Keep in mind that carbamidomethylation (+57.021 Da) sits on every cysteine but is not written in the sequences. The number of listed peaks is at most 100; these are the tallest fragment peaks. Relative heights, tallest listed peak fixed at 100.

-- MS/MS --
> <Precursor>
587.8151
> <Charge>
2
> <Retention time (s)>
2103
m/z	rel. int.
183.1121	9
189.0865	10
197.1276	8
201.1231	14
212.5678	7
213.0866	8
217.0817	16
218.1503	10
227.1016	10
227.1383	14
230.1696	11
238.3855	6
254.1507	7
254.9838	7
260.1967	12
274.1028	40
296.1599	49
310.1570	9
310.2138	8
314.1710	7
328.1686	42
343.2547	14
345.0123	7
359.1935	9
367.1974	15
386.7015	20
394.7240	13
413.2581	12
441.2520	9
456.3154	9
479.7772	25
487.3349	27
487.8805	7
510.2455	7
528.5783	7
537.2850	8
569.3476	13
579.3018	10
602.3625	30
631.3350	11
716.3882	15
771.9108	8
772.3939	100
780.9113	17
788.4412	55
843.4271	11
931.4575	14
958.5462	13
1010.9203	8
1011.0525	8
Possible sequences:
- TDGLWDLRAK | 99%
Mods: none
Molecular formula: C52H83N15O16
Calculated monoisotopic mass: 1173.6142 Da
Explained intensity: 34%
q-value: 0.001
Protein match: NADH-ubiquinone oxidoreductase B15 subunit (CTHT_0024350, G0S5C8)
Location: 57-66
Order not shown by the fragments: L7-R8, A9-K10
Labelled peaks:
189.0865: a(2)+
201.1231: y(2)-NH3+
217.0817: b(2)+
218.1503: y(2)+
274.1028: b(3)+
394.7240: y(6)++
479.7772: y(8)++
487.3349: y(4)+
537.2850: y(9)++
579.3018: prec-NH3++
602.3625: y(5)+
788.4412: y(6)+
958.5462: y(8)+

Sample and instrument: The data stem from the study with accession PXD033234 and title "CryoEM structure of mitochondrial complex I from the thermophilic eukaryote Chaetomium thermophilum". Derived from Thermochaetoides thermophila. The sample: material: purified mitochondrial complex I. Digestion protease: trypsin. Fragmentation was carried out by HCD, with Orbitrap Fusion Lumos as the instrument.